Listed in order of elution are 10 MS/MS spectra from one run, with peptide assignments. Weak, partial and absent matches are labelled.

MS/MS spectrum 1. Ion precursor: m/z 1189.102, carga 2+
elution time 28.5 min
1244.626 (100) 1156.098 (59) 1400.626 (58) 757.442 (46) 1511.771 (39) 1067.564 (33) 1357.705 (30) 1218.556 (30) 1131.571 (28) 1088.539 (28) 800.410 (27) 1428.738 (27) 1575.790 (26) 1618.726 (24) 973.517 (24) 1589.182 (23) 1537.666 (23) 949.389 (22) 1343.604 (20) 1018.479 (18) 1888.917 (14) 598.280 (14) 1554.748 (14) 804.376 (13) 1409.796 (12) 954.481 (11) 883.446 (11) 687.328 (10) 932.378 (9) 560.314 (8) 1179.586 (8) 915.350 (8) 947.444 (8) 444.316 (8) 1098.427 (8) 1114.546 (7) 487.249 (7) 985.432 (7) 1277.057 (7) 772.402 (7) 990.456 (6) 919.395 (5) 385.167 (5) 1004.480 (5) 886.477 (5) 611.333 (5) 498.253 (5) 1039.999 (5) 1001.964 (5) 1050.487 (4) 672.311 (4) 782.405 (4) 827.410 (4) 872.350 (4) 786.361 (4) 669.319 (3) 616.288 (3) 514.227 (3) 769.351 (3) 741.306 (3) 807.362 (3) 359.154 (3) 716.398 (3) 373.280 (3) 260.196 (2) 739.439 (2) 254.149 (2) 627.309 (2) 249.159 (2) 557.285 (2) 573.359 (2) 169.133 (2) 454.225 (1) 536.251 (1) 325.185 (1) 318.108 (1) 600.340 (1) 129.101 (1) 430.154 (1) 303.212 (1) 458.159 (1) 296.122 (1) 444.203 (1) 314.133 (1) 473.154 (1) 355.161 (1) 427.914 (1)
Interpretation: KDDKEAIM[Oxidation]AIGVDSEPSEALLK picked at isotope +2, 0.99
Elemental formula: C101H171N25O38S | Intensity explained: 59%
Peak labels: 129.101 is y1-H2O, 260.196 is y2, 296.122 is int SEP-H2O, 314.133 is int SEP, 359.154 is b3, 373.280 is y3, 385.167 is int PSEA, 444.203 is int DKEA, 444.316 is y4, 487.249 is b4, 498.253 is int PSEAL, 573.359 is y5, 598.280 is b5-H2O, 611.333 is int PSEALL, 616.288 is b5, 669.319 is b6-H2O, 687.328 is b6, 739.439 is y7-H2O, 757.442 is y7, 782.405 is b7-H2O, 800.410 is b7, 883.446 is b8-CH4SO, 886.477 is y8, 947.444 is b8, 954.481 is b9-CH4SO, 973.517 is y9, 1001.964 is b19++, 1018.479 is b9, 1067.564 is b10-CH4SO, 1088.539 is y10, 1114.546 is b10-NH3, 1131.571 is b10, 1156.098 is prec-CH4SO++, 1179.586 is prec-NH3++, 1244.626 is y12, 1357.705 is y13, 1428.738 is y14, 1554.748 is b15-CH4SO, 1575.790 is y15

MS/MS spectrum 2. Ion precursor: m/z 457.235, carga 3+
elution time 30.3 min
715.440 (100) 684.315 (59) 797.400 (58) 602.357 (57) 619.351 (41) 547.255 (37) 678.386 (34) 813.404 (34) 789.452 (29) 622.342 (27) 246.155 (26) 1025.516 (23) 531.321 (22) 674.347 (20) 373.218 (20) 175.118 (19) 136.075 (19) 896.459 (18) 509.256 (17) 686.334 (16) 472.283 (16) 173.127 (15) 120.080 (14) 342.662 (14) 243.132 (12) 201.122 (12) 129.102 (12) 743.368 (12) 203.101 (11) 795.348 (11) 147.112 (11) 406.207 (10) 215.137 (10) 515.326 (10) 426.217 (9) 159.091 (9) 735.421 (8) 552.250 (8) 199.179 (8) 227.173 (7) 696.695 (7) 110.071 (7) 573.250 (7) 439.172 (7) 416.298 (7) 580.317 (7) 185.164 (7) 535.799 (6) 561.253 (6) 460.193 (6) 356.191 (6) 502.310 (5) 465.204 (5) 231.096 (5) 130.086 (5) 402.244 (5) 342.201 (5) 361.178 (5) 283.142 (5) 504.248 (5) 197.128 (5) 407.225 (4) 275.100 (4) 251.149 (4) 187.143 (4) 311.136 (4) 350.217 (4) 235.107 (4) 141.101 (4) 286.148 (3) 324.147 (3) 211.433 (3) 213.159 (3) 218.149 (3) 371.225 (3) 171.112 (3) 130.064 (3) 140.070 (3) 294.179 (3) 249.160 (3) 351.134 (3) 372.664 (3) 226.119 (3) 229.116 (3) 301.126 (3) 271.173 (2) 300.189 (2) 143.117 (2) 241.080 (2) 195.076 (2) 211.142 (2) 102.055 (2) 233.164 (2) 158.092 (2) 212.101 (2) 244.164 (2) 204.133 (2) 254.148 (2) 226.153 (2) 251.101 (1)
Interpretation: TEIEVLHWDAR picked at isotope +1, 0.99
Elemental formula: C61H93N17O19 | Intensity explained: 29%
Peak labels: 102.055 is E immonium, 110.071 is H immonium, 158.092 is y1-NH3, 159.091 is W immonium, 175.118 is y1, 203.101 is a2, 231.096 is b2, 246.155 is y2, 342.201 is int IEV, 342.662 is y5++, 350.217 is int VLH, 361.178 is y3, 439.172 is int HWD, 504.248 is y8-H2O++, 547.255 is y4, 552.250 is int LHWD, 684.315 is y5, 797.400 is y6, 896.459 is y7, 1025.516 is y8

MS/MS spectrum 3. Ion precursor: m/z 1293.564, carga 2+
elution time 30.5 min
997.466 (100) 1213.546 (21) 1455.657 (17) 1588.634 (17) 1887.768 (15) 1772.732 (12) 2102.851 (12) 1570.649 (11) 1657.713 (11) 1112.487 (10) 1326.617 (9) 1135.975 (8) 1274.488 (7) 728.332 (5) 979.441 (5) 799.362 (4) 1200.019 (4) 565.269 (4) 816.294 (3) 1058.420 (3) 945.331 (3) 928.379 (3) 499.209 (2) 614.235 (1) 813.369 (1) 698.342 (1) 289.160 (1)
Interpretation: ADKPASQDDSDEITDPTAYFENR picked at isotope +1, 0.99
Elemental formula: C108H161N29O45 | Intensity explained: 94%
Peak labels: 289.160 is y2, 499.209 is int PASQD, 565.269 is y4, 614.235 is int PASQDD, 698.342 is b7, 728.332 is y5, 799.362 is y6, 813.369 is b8, 928.379 is b9, 979.441 is y8-H2O, 997.466 is y8, 1112.487 is y9, 1135.975 is y20++, 1200.019 is y21++, 1213.546 is y10, 1326.617 is y11, 1455.657 is y12, 1570.649 is b15-H2O, 1588.634 is b15, 1657.713 is y14, 1772.732 is y15, 1887.768 is y16, 2102.851 is y18

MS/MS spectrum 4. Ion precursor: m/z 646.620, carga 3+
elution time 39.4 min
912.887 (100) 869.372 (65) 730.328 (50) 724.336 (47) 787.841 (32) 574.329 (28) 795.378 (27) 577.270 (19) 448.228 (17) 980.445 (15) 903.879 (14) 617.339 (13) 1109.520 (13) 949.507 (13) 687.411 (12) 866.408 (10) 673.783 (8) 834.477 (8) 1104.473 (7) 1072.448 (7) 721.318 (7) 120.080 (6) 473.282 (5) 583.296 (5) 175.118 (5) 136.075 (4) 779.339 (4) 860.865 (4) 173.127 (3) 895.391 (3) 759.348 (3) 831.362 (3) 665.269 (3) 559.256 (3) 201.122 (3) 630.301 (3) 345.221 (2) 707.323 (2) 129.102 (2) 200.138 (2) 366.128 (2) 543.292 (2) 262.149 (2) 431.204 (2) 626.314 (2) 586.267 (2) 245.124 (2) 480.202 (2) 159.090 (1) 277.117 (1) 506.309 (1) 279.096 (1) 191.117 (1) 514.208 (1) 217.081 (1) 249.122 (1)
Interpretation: LSYDLQSENAAFEWSR + a sodium ion in place of a proton (+21.982 Da) (site open), 0.90
Peak labels: 120.080 is F immonium, 136.075 is Y immonium, 159.090 is W immonium, 173.127 is a2, 175.118 is y1, 201.122 is b2, 245.124 is y2-NH3, 249.122 is int FE-CO, 262.149 is y2, 277.117 is int FE, 279.096 is int YD, 366.128 is int SYD, 431.204 is y3-NH3, 448.228 is y3, 480.202 is int LQSE[Cation:Na], 559.256 is y4-H2O, 577.270 is y4, 665.269 is y11-NH3++, 673.783 is y11++, 721.318 is y12-H2O++, 724.336 is y5, 730.328 is y12++, 787.841 is y13++, 795.378 is y6, 860.865 is y14-NH3++, 866.408 is y7, 869.372 is y14++, 903.879 is y15-H2O++, 912.887 is y15++, 980.445 is y8, 1072.448 is b9

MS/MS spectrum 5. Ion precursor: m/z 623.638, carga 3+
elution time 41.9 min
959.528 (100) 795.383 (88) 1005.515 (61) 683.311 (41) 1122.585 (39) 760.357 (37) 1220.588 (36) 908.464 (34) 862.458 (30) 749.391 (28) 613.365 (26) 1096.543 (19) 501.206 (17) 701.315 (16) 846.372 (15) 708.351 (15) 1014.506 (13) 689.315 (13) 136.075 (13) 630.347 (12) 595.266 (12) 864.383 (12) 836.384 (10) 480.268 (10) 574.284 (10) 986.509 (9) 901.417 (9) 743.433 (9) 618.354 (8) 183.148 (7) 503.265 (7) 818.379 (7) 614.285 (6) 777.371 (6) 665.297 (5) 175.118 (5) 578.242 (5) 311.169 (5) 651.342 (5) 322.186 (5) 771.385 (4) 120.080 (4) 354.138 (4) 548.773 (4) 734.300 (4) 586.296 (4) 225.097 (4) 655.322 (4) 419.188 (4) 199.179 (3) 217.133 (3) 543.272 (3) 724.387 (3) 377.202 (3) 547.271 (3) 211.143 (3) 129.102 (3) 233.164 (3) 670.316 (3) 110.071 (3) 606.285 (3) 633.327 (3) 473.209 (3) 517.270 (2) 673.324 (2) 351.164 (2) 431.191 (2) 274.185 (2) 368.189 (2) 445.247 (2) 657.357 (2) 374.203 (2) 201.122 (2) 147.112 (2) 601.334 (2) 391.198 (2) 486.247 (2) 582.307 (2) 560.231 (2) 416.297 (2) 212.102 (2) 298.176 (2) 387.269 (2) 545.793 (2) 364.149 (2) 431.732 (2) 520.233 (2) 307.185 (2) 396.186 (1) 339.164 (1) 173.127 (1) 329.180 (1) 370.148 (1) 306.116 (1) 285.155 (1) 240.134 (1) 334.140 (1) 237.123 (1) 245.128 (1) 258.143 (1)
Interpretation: HSEFISYPISLW[Dioxidation]TEK, 0.90
Elemental formula: C87H125N19O27 | Intensity explained: 44%
Peak labels: 110.071 is H immonium, 120.080 is F immonium, 129.102 is y1-H2O, 136.075 is Y immonium, 147.112 is y1, 173.127 is int IS-CO, 183.148 is int PI-CO, 201.122 is int IS, 211.143 is int PI, 225.097 is b2, 258.143 is y2-H2O, 298.176 is int PIS, 351.164 is b6++, 354.138 is b3, 364.149 is int SEF, 374.203 is int YPI, 377.202 is y3, 419.188 is int SLW[Dioxidation], 473.209 is a4, 501.206 is b4, 503.265 is y8++, 520.233 is int SLW[Dioxidation]T, 578.242 is y4-NH3, 586.296 is a5, 595.266 is y4, 614.285 is b5, 673.324 is a6, 683.311 is b6-H2O, 701.315 is b6, 708.351 is y5, 777.371 is y6-H2O, 795.383 is y6, 836.384 is a7, 846.372 is b7-H2O, 864.383 is b7, 908.464 is y7, 1005.515 is y8

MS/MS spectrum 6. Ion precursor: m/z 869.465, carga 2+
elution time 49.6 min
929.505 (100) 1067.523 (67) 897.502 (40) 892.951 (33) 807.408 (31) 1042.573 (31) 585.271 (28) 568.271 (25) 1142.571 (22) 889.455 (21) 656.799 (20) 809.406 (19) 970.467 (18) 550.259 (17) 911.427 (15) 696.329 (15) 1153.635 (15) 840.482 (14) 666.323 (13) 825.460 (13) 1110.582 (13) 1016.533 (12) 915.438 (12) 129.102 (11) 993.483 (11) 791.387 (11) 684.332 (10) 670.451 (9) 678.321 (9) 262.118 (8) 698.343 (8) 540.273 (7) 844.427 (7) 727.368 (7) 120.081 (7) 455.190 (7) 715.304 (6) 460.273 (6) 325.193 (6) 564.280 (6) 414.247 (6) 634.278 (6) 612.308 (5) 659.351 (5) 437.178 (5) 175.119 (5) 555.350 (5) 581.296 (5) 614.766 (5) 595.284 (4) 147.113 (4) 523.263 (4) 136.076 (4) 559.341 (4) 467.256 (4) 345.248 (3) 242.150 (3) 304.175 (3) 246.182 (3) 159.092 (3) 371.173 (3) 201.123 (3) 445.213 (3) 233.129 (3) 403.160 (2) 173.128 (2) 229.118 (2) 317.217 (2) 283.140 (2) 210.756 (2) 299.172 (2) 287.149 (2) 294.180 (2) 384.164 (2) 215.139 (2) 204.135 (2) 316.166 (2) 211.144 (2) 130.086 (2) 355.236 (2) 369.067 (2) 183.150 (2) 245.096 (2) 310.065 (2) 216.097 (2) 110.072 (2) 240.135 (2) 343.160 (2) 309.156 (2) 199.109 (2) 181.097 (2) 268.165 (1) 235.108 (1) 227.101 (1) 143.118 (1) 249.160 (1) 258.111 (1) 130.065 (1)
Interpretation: N[Ammonia-loss]NDKIQLPSWVDVVK, 0.35 / NN[Ammonia-loss]DKIQLPSWVDVVK, 0.35 / another sequence or form, 0.30
Peak labels (first sequence): 129.102 is y1-H2O, 130.086 is y1-NH3, 147.113 is y1, 159.092 is W immonium, 246.182 is y2, 310.065 is b3-NH3, 345.248 is y3, 437.178 is b4-H2O, 455.190 is b4, 460.273 is y4, 540.273 is a5, 550.259 is b5-H2O, 559.341 is y5, 568.271 is b5, 581.296 is b10-H2O++, 678.321 is b6-H2O, 684.332 is int PSWVDV, 696.329 is b6, 809.406 is b7, 889.455 is b8-NH3, 929.505 is y8, 993.483 is b9, 1042.573 is y9, 1153.635 is y10-NH3

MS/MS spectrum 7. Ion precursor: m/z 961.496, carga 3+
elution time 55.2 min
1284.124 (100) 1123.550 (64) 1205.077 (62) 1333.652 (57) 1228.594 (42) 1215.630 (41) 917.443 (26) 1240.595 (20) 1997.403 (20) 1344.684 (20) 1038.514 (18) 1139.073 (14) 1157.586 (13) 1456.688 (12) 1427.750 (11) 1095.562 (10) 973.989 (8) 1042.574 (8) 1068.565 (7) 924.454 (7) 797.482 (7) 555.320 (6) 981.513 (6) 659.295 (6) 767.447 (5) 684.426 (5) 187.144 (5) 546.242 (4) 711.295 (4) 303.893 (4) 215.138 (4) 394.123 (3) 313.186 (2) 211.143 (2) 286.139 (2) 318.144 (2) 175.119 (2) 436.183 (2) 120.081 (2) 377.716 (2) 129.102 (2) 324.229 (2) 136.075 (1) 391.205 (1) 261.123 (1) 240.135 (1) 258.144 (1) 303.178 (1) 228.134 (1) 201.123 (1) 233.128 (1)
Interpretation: TIVSAYGLELYNEELRDLAIAPC[Carbamidomethyl]NR picked at isotope +2, 0.90
Elemental formula: C126H202N34O41S | Intensity explained: 62%
Peak labels: 136.075 is Y immonium, 175.119 is y1, 187.144 is a2, 215.138 is b2, 240.135 is int VSA-H2O, 258.144 is int VSA, 546.242 is y4, 917.443 is y15++, 973.989 is y16++, 1038.514 is y17++, 1123.550 is y19++, 1205.077 is y20++, 1240.595 is y21++, 1284.124 is y22++, 1333.652 is y23++, 1344.684 is b24-H2O++, 1427.750 is y12

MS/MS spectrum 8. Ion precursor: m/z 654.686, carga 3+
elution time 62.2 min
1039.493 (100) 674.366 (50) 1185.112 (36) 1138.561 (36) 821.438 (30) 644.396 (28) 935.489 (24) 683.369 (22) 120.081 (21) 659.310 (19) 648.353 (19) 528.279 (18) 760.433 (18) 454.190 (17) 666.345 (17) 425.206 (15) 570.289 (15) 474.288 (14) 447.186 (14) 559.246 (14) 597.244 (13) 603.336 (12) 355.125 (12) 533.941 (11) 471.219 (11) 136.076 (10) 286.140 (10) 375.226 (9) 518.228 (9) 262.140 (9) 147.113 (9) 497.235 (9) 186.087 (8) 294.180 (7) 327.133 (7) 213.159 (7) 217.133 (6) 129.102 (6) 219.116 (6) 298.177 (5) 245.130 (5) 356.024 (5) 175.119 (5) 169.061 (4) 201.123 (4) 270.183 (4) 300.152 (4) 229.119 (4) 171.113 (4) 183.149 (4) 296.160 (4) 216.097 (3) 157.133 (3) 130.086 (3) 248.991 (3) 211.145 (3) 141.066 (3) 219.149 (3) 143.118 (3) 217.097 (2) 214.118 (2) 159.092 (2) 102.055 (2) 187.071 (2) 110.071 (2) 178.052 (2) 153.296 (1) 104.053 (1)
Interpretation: ANEGVIVVAATNFAEVLDK picked at isotope +2, 0.98
Elemental formula: C87H142N22O29 | Intensity explained: 40%
Peak labels: 102.055 is E immonium, 120.081 is F immonium, 129.102 is y1-H2O, 130.086 is y1-NH3, 147.113 is y1, 169.061 is b2-NH3, 186.087 is b2, 262.140 is y2, 270.183 is int GVI, 286.140 is int EGV, 355.125 is b4-NH3, 375.226 is y3, 454.190 is b5-NH3, 471.219 is b5, 474.288 is y4, 603.336 is y5, 648.353 is prec-NH3+++, 666.345 is b7-NH3, 674.366 is y6, 683.369 is b7, 821.438 is y7, 935.489 is y8

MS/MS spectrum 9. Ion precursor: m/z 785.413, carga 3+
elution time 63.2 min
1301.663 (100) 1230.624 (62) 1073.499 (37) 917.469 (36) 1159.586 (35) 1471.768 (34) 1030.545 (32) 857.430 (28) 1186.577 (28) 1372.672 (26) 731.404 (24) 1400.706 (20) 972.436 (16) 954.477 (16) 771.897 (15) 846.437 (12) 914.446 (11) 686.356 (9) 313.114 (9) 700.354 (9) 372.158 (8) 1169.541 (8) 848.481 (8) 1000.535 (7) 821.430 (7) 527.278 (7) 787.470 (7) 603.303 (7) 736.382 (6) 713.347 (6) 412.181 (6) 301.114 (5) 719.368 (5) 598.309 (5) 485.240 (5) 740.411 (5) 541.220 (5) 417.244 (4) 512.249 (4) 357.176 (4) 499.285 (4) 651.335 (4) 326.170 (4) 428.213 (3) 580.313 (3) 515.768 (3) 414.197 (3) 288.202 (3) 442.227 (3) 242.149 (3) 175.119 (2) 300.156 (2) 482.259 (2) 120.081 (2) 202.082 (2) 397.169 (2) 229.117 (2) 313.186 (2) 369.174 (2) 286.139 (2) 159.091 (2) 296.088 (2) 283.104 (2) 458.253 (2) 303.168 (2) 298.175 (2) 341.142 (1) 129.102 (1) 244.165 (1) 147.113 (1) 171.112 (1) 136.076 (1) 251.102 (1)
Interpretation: LN[Deamidated]GQLADVAAVAAELADKADELR, 0.98
Elemental formula: C100H168N28O37 | Intensity explained: 64%
Peak labels: 171.112 is int VA, 175.119 is y1, 229.117 is b2, 242.149 is int QL, 286.139 is b3, 288.202 is y2, 300.156 is int LAD, 301.114 is int N[Deamidated]GQ, 313.186 is int QLA, 357.176 is int ADVA, 397.169 is b4-NH3, 414.197 is b4, 417.244 is y3, 428.213 is int QLAD, 499.285 is a5, 515.768 is y9++, 527.278 is b5, 580.313 is y10++, 598.309 is b6, 603.303 is y5, 651.335 is y12++, 713.347 is b7, 731.404 is y6, 736.382 is y14++, 771.897 is y15++, 821.430 is y16++, 846.437 is y7, 917.469 is y8, 954.477 is b10, 1030.545 is y9, 1159.586 is y10, 1230.624 is y11, 1301.663 is y12, 1400.706 is y13, 1471.768 is y14

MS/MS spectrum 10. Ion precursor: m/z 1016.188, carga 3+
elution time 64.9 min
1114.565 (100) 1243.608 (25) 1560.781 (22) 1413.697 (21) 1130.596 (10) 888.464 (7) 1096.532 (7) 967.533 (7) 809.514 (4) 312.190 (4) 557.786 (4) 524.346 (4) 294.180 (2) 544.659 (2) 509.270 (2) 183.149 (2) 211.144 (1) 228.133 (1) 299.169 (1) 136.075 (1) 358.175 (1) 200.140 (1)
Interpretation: PLTIVSVEQYLQDFGLEPEFGTHSAIR, 0.90
Elemental formula: C139H212N34O43 | Intensity explained: 94%
Peak labels: 136.075 is Y immonium, 183.149 is a2, 211.144 is b2, 294.180 is b3-H2O, 312.190 is b3, 524.346 is b5, 557.786 is y10++, 888.464 is y8, 967.533 is b9, 1096.532 is y10-H2O, 1114.565 is y10, 1130.596 is b10, 1243.608 is y11, 1413.697 is y13, 1560.781 is y14

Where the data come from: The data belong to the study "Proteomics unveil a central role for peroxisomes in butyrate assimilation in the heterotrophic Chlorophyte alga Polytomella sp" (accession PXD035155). Sample source (organism): Polytomella sp. SAG 198.80. The sample: strain: SAG 198.80; material: cells; medium: HAP medium with acetate (1 gC/L); time: exponential growth phase. Enzyme used for proteolysis: trypsin. The instrument in this experiment was Q Exactive HF.